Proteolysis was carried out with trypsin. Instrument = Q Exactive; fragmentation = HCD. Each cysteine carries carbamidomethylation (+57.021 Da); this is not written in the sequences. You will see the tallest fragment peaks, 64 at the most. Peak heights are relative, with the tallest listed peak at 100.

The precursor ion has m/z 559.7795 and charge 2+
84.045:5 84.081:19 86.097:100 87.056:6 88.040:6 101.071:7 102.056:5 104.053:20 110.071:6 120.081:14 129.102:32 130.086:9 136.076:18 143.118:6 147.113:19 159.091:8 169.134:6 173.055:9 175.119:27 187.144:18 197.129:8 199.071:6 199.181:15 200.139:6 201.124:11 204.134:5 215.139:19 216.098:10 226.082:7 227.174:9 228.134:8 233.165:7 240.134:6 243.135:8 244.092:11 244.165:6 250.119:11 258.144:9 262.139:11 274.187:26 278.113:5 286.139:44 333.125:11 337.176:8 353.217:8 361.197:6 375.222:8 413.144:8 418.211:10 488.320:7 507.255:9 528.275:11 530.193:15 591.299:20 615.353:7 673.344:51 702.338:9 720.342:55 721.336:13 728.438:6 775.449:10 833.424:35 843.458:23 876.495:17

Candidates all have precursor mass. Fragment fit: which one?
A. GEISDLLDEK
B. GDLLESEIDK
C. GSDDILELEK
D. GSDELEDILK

GDLLESEIDK, option B.

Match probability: 0.90
Ions assigned:
147.113,y(1)
262.139,y(2)
375.222,y(3)
591.299,y(5)
720.342,y(6)
833.424,y(7)
173.055,b(2)
286.139,b(3)
129.102,y(1)-H2O
130.086,y(1)-NH3
258.144,a(3)
84.045,imm(E-H2O)
84.081,imm(K-NH3)
86.097,imm(L/I)
88.040,imm(D)
102.056,imm(E)